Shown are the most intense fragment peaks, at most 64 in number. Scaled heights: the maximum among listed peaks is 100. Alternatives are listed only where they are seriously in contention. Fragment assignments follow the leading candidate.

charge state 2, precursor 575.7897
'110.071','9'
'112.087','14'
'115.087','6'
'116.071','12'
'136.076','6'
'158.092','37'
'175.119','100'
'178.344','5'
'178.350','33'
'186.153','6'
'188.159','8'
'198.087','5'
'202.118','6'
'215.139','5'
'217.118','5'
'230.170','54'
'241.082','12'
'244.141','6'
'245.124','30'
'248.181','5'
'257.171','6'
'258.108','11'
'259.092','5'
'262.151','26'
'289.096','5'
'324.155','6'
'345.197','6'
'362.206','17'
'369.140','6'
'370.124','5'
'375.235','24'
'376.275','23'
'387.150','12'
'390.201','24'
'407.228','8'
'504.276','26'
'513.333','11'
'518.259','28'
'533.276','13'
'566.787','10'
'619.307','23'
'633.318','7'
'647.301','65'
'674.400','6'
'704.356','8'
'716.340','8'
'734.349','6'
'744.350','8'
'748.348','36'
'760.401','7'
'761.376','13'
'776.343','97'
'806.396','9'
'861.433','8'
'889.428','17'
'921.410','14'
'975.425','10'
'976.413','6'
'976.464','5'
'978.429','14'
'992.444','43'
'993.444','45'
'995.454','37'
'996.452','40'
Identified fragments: 175.12 = y1 +R; 262.15 = y2 +S; 375.24 = y3 +I; 504.28 = y4 +E; 633.32 = y5 +E; 761.38 = y6 +Q; 390.20 = b1 +[TMT6plex]-C[Carbamidomethyl]; 518.26 = b2 +Q; 647.30 = b3 +E; 776.34 = b4 +E; 889.43 = b5 +I; 976.46 = b6 +S; 158.09 = y1-NH3; 244.14 = y2-H2O; 245.12 = y2-NH3; 744.35 = y6-NH3; 362.21 = a1; 619.31 = a3; 748.35 = a4; 861.43 = a5; 566.79 = prec-H2O^2+; 241.08 = EE-H2O internal; 258.11 = QE internal; 259.09 = EE internal; 369.14 = QEE-H2O internal; 387.15 = QEE internal; 112.09 = immonium R-NH3; 230.17 = tag ion
Hits:
  [TMT6plex]-C[Carbamidomethyl]QEEISR - high, 99%
Mods: a TMT 6/10/11-plex tag on the N-terminus and carbamidomethylation on C1 | Formula: C43[13C]4H80N13[15N]O17S | Theoretical neutral mass: 1149.5651 Da | Precursor mass error: -0.2 ppm | Bond coverage: 6 of 6 | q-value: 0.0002 | Protein match: tRNA-dihydrouridine(16/17) synthase [NAD(P)(+)]-like (DUS1L, Q6P1R4) | Species: Homo sapiens | Order not shown by the fragments: none

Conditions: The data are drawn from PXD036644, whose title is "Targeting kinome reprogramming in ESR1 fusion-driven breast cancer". Species listed for the study: Homo sapiens and Mus musculus. The sample: material: patient-derived xenograft tumor; clinical group: ER-positive breast cancer; fraction: 05. Proteolytic enzyme: trypsin. Run on LTQ Orbitrap, fragmented with HCD.